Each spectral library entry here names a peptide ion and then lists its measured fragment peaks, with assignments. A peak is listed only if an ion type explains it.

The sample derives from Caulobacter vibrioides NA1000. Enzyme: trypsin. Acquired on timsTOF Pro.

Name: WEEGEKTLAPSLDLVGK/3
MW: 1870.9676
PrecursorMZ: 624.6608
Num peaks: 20
316.1294 14 b2+
414.2699 13 KTLA internal
414.7433 100 y8++
445.1748 20 b3+
478.7271 12 b8-NH3++
487.2311 8 b8++
531.3159 15 y5+
631.2347 18 b5+
644.3990 21 y6+
731.4332 21 y7+
769.9241 9 y15-H2O++
770.4240 10 y15-NH3++
828.4827 87 y8+
834.4367 12 y16-H2O++
843.4457 35 y16++
899.5248 52 y9+
1044.4984 33 b9+
1427.8135 17 y14+
1556.8595 98 y15+
1871.9796 72 precursor+
Probability correct: 99%

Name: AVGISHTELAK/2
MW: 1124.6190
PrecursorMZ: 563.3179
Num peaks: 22
313.2211 4 y3-H2O+
331.2318 4 y3+
384.2044 4 y7-H2O++
440.7399 3 y8-H2O++
455.1868 5 SHTE internal
460.2733 4 y4+
469.2588 5 y9-H2O++
554.8050 4 precursor-NH3++
561.3248 24 y5+
565.3033 8 b6+
698.3818 22 y6+
767.4053 9 y7-H2O+
785.4134 73 y7+
795.3981 8 b8+
880.4898 3 y8-H2O+
898.4965 20 y8+
908.4799 9 b9+
937.5047 4 y9-H2O+
955.5175 100 y9+
979.5128 8 b10+
1054.5902 29 y10+
1125.6266 51 precursor+
Probability correct: 99%